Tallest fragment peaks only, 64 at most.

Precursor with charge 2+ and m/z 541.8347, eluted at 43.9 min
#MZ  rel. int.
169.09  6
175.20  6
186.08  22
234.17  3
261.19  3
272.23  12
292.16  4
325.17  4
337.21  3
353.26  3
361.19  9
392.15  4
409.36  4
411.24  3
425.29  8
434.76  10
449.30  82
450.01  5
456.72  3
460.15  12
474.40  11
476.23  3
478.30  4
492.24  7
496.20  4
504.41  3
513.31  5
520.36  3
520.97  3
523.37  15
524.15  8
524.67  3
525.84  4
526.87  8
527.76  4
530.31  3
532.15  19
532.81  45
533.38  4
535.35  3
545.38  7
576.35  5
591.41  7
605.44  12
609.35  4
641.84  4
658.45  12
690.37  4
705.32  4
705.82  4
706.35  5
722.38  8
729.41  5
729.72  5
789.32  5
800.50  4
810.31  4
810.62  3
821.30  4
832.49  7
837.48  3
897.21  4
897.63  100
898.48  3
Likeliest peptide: GKPAALALSVR
Confidence: 99%
Calculated mass: 1081.6608 Da
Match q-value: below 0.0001
Organism: Prymnesium parvum
Measured neutral mass: 1081.655 Da
Order not fixed by the main ion series: G1-K2, S9-V10
Assignments:
  169.09 b2-NH3+
  175.20 y1+
  186.08 b2+
  337.21 b4-NH3+
  361.19 y3+
  425.29 b5+
  449.30 y9++
  474.40 y4+
  520.36 b6-H2O+
  532.81 precursor-H2O++
  545.38 y5+
  591.41 b7-H2O+
  609.35 b7+
  658.45 y6+
  722.38 b8+
  729.41 y7+
  800.50 y8+
  897.63 y9+
  898.48 y9+ iso1

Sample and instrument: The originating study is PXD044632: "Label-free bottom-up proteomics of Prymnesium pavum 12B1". Taxon: Prymnesium parvum. Protease: trypsin. Fragmentation was carried out by CID, with Orbitrap Fusion as the instrument. Expect fragment mass errors of up to 0.5 m/z.